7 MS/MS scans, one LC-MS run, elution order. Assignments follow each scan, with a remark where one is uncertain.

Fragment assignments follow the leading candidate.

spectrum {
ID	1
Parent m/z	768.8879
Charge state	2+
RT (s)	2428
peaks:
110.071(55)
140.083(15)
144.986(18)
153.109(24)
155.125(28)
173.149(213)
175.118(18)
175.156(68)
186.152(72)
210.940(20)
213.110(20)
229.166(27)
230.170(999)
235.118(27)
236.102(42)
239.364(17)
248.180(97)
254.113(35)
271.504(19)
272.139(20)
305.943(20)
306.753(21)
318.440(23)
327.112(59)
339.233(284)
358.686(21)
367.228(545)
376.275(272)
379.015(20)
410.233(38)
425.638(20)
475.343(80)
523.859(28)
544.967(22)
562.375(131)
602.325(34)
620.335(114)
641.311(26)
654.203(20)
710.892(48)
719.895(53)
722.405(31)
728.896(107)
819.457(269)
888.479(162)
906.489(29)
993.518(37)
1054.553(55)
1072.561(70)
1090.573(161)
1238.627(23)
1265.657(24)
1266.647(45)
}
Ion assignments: y1 (376.275) | y2 (475.343) | y3 (562.375) | y4 (722.405) | y5 (819.457) | y5^2+ (410.233) | y6 (906.489) | b1 (367.228) | y6-H2O (888.479) | y8-H3PO4 (1072.561) | b4-H3PO4 (620.335) | a1 (339.233) | p-H3PO4^2+ (719.895) | H immonium (110.071) | cleaved tag (230.170)
Peptide: [TMT6plex]-HPS[Phospho]SPC[Carbamidomethyl]SVK[TMT6plex]
Chance of being right: 50%
Alternative assignments: [TMT6plex]-HPSS[Phospho]PC[Carbamidomethyl]SVK[TMT6plex] (45%)

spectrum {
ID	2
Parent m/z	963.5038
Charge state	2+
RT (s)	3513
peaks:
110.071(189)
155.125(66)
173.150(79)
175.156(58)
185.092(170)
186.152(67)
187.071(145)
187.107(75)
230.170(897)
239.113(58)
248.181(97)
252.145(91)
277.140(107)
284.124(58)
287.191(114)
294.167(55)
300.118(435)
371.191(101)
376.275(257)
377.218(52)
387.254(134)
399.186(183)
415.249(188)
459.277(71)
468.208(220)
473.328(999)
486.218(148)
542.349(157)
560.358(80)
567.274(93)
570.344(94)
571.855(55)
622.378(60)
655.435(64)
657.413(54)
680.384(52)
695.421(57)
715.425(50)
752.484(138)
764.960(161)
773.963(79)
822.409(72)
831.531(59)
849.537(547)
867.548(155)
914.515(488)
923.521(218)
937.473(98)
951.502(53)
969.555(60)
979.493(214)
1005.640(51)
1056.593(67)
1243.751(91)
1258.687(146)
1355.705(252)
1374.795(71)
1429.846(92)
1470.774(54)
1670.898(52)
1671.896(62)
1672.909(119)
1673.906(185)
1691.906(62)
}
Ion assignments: y1 (376.275) | y2 (473.328) | b2 (185.092) | b3 (300.118) | b4 (399.186) | b5 (486.218) | b9 (979.493) | y3-H3PO4 (542.349) | y4-H3PO4 (655.435) | y5-H3PO4 (752.484) | y6-H3PO4 (849.537) | y7-H3PO4 (1005.640) | y8-H3PO4^2+ (571.855) | y9-H3PO4 (1243.751) | y9-H3PO4^2+ (622.378) | y11-H3PO4 (1429.846) | y11-H3PO4^2+ (715.425) | y12-H3PO4^2+ (764.960) | b5-H2O (468.208) | b6-H2O (567.274) | b13-H3PO4 (1355.705) | a4 (371.191) | a9 (951.502) | p-H3PO4^2+ (914.515) | int AD (187.071) | int VS (187.107) | int TH (239.113) | int HR (294.167) | H immonium (110.071) | cleaved tag (230.170)
Peptide: [Acetyl]-AADVSVTHRPPLS[Phospho]PK[TMT6plex]
Chance of being right: 99%
Alternative assignments: none

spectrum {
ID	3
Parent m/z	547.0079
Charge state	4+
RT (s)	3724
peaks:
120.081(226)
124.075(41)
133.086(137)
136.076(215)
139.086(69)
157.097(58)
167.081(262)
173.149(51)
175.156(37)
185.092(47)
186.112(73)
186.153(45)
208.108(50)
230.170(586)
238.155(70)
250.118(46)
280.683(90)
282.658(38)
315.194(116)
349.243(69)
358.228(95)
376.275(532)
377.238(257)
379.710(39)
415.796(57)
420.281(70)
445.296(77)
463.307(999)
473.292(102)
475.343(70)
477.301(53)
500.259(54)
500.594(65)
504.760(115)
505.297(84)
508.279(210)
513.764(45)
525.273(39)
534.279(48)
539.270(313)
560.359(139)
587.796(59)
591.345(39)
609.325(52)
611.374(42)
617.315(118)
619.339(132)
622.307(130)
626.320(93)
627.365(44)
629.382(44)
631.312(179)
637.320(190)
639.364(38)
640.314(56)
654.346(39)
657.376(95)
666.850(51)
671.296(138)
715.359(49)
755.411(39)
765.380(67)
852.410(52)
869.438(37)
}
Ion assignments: y1 (376.275) | y2 (463.307) | y3 (560.359) | y3^2+ (280.683) | b1 (377.238) | b2 (508.279) | b3 (637.320) | b4 (765.380) | b5 (852.410) | b6^2+ (504.760) | y2-H2O (445.296) | y4-H3PO4 (629.382) | y4-H3PO4^2+ (315.194) | b7-H3PO4^2+ (539.270) | b8-H3PO4^2+ (587.796) | b9-H3PO4^2+ (631.312) | b9-H2O^2+ (671.296) | a1 (349.243) | a3 (609.325) | int PS-CO (157.097) | int PS-H2O (167.081) | int PS (185.092) | F immonium (120.081) | cleaved tag (230.170)
Peptide: [TMT6plex]-FMEQSRS[Phospho]PSVS[Phospho]PSK[TMT6plex]
Chance of being right: 95%
Alternative assignments: none

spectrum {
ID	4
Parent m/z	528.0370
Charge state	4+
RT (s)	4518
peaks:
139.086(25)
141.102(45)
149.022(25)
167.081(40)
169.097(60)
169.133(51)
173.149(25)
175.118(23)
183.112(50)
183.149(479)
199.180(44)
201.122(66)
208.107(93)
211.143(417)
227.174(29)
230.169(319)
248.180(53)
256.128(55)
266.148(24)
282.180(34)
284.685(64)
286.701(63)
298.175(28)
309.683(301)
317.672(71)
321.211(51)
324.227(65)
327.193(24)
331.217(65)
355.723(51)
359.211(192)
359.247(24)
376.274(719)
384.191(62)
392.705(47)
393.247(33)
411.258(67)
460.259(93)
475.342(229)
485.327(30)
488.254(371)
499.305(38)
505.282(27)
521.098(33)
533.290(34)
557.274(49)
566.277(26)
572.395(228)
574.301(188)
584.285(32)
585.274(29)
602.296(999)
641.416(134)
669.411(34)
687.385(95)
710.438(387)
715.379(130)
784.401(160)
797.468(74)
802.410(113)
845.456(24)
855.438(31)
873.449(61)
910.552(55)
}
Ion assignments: y1 (376.274) | y2 (475.342) | y3 (572.395) | y3^2+ (286.701) | b1 (359.211) | b2 (488.254) | b3 (602.296) | b4 (715.379) | b5 (802.410) | b6 (873.449) | y1-NH3 (359.247) | y4-H3PO4 (641.416) | y4-H3PO4^2+ (321.211) | b3-H2O (584.285) | b3-NH3 (585.274) | b5-H2O (784.401) | b6-H2O (855.438) | a1 (331.217) | a2 (460.259) | a3 (574.301) | a4 (687.385) | a6 (845.456) | int AP-CO (141.102) | int AP (169.097) | int IS-H2O (183.112) | int PL-CO (183.149) | int LI-CO (199.180) | int IS (201.122) | int PL (211.143) | int LI (227.174) | int SAP (256.128) | int APL (282.180) | int PLI (324.227) | int PLIS (411.258) | cleaved tag (230.169)
Peptide: [TMT6plex]-EENISAPLISSS[Phospho]PVK[TMT6plex]
Chance of being right: 95%
Alternative assignments: none

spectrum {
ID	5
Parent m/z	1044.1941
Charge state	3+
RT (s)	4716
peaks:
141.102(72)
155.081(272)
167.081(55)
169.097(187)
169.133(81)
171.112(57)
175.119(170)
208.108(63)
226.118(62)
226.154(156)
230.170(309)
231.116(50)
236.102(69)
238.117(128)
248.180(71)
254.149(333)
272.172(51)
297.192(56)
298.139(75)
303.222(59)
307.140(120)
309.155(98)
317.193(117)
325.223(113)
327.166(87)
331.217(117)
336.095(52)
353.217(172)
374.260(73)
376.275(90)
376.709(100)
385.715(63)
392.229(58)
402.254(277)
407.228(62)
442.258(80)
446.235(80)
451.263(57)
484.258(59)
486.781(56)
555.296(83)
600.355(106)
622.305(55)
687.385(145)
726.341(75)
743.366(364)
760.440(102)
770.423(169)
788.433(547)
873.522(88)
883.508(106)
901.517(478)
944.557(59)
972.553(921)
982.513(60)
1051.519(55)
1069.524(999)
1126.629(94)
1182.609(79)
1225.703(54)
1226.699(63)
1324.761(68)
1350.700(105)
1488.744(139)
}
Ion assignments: y1 (175.119) | y3 (317.193) | y4 (446.235) | y7 (743.366) | y10 (1069.524) | y11 (1182.609) | y13 (1350.700) | b1 (331.217) | b2 (402.254) | b4 (600.355) | b5 (687.385) | b6 (788.433) | b7 (901.517) | b8 (972.553) | b10 (1126.629) | b11 (1225.703) | b12 (1324.761) | y7-NH3 (726.341) | y10-H2O (1051.519) | b6-H2O (770.423) | b7-H2O (883.508) | a1 (303.222) | a2 (374.260) | a6 (760.440) | a7 (873.522) | a8 (944.557) | int AP-CO (141.102) | int PG (155.081) | int AP (169.097) | int QP (226.118) | int VM (231.116) | int PGV (254.149) | int PAE (298.139) | int PTQ-H2O (309.155) | int PTQ (327.166) | int S[Phospho]PA (336.095) | int PGVV (353.217) | int PGVVM (484.258) | int PGVVMA (555.296) | cleaved tag (230.170) | b11 isotope (1226.699)
Peptide: [TMT6plex]-TAPTSTIAPGVVMASS[Phospho]PALPTQPAEEAAR
Chance of being right: 75%
Alternative assignments: [TMT6plex]-TAPTSTIAPGVVMAS[Phospho]SPALPTQPAEEAAR (20%)

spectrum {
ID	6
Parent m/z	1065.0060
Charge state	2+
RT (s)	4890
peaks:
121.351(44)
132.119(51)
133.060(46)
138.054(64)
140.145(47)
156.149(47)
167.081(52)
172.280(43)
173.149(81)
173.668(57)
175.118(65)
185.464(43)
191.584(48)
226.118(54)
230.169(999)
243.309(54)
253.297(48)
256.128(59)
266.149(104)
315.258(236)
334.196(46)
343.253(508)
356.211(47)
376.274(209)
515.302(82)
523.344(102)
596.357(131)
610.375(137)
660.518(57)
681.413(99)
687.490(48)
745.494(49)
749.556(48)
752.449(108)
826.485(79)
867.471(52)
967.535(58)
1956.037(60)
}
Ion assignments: y1 (376.274) | y2 (523.344) | y3 (610.375) | y4 (681.413) | y5 (752.449) | y6 (867.471) | b1 (343.253) | b4-H3PO4 (596.357) | a1 (315.258) | cleaved tag (230.169)
Peptide: [TMT6plex]-LPSS[Phospho]PVY[Phospho]EDAASFK[TMT6plex]
Chance of being right: 80%
Alternative assignments: [TMT6plex]-LPS[Phospho]SPVY[Phospho]EDAASFK[TMT6plex] (15%)

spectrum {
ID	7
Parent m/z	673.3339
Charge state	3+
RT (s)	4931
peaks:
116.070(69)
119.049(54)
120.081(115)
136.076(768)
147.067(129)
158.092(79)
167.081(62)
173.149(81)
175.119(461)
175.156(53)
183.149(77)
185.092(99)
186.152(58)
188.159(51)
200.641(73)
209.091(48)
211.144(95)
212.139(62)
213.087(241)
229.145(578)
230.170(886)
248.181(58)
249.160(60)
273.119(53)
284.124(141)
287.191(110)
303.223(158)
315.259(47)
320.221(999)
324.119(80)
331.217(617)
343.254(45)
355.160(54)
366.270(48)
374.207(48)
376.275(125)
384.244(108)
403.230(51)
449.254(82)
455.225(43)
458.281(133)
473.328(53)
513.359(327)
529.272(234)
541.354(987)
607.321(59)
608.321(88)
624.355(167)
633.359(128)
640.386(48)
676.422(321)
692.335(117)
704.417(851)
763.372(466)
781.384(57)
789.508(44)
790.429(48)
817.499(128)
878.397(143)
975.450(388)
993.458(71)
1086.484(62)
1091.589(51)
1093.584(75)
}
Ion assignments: y1 (175.119) | y3 (403.230) | b1 (331.217) | b3 (541.354) | b4 (704.417) | b5 (817.499) | y1-NH3 (158.092) | y2-NH3 (273.119) | y5-H3PO4 (529.272) | y6-H3PO4 (692.335) | y7-H3PO4 (763.372) | y8-H3PO4 (878.397) | y9-H3PO4 (975.450) | a1 (303.223) | a3 (513.359) | a4 (676.422) | a5 (789.508) | int PL-CO (183.149) | int PD-CO (185.092) | int PL (211.144) | int PD (213.087) | int PDA (284.124) | int PLY (374.207) | Y immonium (136.076) | cleaved tag (230.170)
Peptide: [TMT6plex]-TPLYLQPDAYGS[Phospho]LDR
Chance of being right: 99%
Alternative assignments: none

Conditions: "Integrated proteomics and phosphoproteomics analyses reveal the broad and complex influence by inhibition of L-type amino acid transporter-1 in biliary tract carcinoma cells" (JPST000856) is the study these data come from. The sample derives from Homo sapiens. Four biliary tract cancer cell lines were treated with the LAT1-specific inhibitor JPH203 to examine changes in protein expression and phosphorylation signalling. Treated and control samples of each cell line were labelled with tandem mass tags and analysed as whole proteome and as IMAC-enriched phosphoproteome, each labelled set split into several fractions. Experimental condition: strain: HuCCT1; material: biliary tract cancer cells; extract: IMAC phosphopeptide enrichment. The proteins had been digested by trypsin. Data were collected on Q Exactive.